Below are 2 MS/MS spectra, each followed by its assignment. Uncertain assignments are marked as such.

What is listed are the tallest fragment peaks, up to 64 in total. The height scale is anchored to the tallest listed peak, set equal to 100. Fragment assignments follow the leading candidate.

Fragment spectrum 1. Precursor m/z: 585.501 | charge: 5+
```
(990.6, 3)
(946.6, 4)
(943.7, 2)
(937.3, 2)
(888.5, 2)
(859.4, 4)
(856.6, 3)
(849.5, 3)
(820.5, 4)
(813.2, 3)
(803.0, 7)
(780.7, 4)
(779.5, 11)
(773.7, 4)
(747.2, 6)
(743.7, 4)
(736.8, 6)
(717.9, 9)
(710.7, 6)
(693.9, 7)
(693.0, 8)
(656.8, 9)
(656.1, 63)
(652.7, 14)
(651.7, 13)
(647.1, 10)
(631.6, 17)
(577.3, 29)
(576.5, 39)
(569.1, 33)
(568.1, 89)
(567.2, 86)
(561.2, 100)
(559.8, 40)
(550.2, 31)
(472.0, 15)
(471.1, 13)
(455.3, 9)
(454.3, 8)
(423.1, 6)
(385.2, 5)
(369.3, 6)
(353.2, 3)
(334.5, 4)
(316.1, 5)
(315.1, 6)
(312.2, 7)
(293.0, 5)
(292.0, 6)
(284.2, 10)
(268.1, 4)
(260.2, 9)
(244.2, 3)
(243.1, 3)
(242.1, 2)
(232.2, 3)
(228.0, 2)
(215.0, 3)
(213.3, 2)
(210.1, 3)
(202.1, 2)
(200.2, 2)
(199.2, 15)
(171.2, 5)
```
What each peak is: nothing assigned
What it could be: no reliable match

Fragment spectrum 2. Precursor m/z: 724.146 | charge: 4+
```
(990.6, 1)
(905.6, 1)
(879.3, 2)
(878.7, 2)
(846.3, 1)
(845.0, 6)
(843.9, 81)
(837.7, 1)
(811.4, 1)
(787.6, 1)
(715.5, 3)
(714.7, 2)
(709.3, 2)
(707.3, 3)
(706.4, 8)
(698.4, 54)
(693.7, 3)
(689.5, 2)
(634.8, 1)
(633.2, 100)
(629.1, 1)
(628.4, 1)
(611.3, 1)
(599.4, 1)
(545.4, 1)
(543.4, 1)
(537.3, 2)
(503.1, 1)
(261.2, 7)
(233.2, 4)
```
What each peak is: [(261.2, "b2+"), (233.2, "a2+")]
What it could be: {"FLPAADALLEMIVLH(cam)LPSPVTAQAYR": "20%", "FLPAADALLE(cam)MIVLHLPSPVTAQAYR": "10%", "FLPAAD(cam)ALLEMIVLHLPSPVTAQAYR": "5%"}
Positional isomers that this scan does not fully resolve.

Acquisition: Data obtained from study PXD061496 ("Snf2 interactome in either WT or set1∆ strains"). The sample under study is from Saccharomyces cerevisiae. The study asks whether the histone H3K4 methyltransferase complex SET1C/COMPASS interacts with and methylates the SWI/SNF remodeler subunit Snf2 in vivo. GFP-tagged Snf2 was affinity-purified with GFP nanobodies from wild-type and set1 deletion yeast strains (three biological replicates each, plus untagged controls), and co-purifying proteins and modifications were identified by LC-MS/MS. Proteins were proteolysed with trypsin. The instrument in this experiment was Orbitrap Fusion. Fragment masses are of low resolution, good to about 0.5 m/z.